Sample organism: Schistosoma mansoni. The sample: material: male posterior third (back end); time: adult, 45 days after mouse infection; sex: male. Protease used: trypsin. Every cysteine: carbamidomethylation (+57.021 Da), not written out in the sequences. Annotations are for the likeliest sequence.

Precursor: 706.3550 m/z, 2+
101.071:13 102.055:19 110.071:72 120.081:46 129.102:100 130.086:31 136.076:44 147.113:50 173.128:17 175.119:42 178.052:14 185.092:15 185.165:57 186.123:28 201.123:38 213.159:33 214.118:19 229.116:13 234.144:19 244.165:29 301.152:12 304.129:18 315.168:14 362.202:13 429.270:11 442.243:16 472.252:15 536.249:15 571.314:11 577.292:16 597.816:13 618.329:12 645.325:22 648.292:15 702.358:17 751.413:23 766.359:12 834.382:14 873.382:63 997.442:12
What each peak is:
immonium Q: 101.07
immonium E: 102.06
y1-H2O: 129.10
y1-NH3: 130.09
immonium Y: 136.08
y1: 147.11
a2: 185.17
b2: 213.16
y3: 362.20
y5: 577.29
y7: 834.38
y8: 997.44
Top hit: VLTTYEQTNSQK [0.99]
Mods: none
Chemical formula: C60H98N16O23
Calculated mass: 1410.6991 Da
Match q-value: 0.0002
Residues whose order the peaks leave open: V1-L2, E6-Q7, T8-N9, S10-Q11